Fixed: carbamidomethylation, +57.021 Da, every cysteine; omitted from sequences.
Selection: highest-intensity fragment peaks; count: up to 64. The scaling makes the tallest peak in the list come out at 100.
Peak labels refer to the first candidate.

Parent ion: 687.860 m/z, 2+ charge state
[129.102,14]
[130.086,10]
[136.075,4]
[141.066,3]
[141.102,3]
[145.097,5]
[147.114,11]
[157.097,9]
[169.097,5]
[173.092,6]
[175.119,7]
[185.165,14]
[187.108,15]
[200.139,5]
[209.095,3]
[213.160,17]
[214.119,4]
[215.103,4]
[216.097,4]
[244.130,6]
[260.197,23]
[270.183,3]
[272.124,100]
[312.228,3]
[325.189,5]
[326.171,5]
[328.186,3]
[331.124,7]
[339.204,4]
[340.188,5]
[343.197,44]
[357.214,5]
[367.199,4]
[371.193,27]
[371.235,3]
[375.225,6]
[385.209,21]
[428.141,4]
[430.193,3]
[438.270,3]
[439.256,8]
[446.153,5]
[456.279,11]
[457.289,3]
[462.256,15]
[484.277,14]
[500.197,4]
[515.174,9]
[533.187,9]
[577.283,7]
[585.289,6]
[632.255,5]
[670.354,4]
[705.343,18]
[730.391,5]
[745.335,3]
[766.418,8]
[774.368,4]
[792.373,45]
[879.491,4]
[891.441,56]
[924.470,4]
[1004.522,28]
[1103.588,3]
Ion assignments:
a2 129.102
y1-NH3 130.086
y1 147.114
b2 157.097
internal-VS-H2O 169.097
internal-VI-CO 185.165
internal-VS 187.108
internal-VI 213.160
internal-DV 215.103
internal-SGA 216.097
a3 244.130
y2 260.197
b3 272.124
internal-VIV 312.228
internal-DVI 328.186
internal-SGAD 331.124
a4 343.197
y3-H2O 357.214
b4 371.193
y3 375.225
internal-GDVI 385.209
a5 456.279
y4 462.256
b5 484.277
y5 577.283
y7 705.343
y8-H2O 774.368
y8 792.373
y9 891.441
y10 1004.522
y11 1103.588
Candidates:
#1 VGDVIVSGADSDIK | firm, 99%
PTMs: none
Chemical formula: C58H99N15O23
Theoretical neutral mass: 1373.7038 Da
Matched intensity: 78%
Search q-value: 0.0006
Precursor neutral mass: 1373.705 Da

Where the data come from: Sample conditions: organism: Clostridium kluyveri-dominated enrichment culture; material: cell pellet; medium: mineral medium. Digestion of the proteins employed trypsin. Precursors were fragmented using HCD; instrument: Q Exactive.